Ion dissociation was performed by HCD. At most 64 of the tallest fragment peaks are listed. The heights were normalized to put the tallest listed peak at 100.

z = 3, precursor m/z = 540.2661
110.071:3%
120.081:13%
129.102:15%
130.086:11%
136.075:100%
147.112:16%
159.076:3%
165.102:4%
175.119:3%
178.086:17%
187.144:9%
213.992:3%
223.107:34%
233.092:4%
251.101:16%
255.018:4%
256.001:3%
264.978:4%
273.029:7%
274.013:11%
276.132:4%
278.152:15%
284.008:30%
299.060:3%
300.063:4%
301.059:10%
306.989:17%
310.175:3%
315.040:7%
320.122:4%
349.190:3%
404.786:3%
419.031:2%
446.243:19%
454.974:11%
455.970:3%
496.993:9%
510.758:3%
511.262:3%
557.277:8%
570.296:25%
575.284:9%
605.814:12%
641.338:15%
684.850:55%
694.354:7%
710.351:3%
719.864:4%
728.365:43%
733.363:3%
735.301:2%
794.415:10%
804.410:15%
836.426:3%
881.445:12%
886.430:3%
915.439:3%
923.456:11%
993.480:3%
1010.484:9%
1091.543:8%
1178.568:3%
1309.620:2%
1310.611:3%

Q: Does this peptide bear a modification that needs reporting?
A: Modifications to report: none.

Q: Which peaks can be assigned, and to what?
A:
mz,ion
129.10,y1-18
130.09,y1-17
136.08,immonium Y
147.11,y1
159.08,int SA
223.11,a2
233.09,b2-18
251.10,b2
278.15,y2
320.12,b3-18
349.19,y3
446.24,y4
557.28,y5-18
570.30,y10^2
575.28,y5
605.81,y11^2
641.34,y12^2
684.85,y13^2
694.35,int PRPVDE
728.37,y14^2
733.36,b7
886.43,y8

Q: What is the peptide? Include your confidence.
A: YSSAAPRPVDEPAMK
Assignment confidence: 99%

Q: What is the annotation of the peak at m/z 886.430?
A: m/z 886.430 is assigned as y8, that is, the last 8 residues (PVDEPAMK), charge 1+.

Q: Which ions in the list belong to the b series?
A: b2 and b7.

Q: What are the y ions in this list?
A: y1, y2, y3, y4, y5, y8, y10, y11, y12, y13 and y14.